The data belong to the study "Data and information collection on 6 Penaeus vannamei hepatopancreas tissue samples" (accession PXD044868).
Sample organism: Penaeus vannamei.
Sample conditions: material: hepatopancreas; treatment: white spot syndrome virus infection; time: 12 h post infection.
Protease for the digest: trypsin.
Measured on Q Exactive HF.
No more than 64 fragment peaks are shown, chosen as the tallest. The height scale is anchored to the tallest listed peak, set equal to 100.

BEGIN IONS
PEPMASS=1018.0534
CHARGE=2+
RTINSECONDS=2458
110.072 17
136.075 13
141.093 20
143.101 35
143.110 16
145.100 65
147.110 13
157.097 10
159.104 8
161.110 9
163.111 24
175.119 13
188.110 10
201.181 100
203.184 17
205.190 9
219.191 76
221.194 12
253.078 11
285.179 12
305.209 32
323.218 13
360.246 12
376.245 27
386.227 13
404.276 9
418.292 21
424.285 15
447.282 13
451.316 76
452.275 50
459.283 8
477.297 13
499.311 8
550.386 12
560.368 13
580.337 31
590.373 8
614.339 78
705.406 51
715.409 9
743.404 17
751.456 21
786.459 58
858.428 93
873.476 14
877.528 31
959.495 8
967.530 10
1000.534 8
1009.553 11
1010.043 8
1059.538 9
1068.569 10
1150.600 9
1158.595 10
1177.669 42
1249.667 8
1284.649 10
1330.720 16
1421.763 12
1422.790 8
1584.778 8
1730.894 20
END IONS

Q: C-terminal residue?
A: Lysine [K].

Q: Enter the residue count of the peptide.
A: It has 12 residues.

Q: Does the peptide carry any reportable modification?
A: Yes, record an iTRAQ 8-plex tag on the N-terminus and an iTRAQ 8-plex tag on K12.

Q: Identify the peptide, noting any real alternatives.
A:
1. (itraq8)-FQYDPITDSNVK(itraq8)	secure, 99%

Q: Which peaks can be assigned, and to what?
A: y1 +K(itraq8) = 451.32 | y2 +V = 550.39 | y4 +SN = 751.46 | y6 +TD = 967.53 | y8 +PI = 1177.67 | b1 +(itraq8)-F = 452.28 | b2 +Q = 580.34 | b3 +Y = 743.40 | b4 +D = 858.43 | b6 +PI = 1068.57 | b8 +TD = 1284.65 | b11 +SNV = 1584.78 | a1 = 424.29 | a3 = 715.41 | parent-NH3²⁺ = 1009.55 | imm(Y) = 136.08 | whole tag = 305.21

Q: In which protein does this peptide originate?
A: Ubiquitin carboxyl-terminal hydrolase 7 (C7M84_001656, A0A3R7ML36), residues 370 to 381.

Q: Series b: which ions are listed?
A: b1, b2, b3, b4, b6, b8 and b11.

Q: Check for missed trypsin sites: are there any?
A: Missed cleavages: none.

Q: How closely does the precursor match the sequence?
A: The expected m/z is 1018.0514, making the error +1.9 ppm.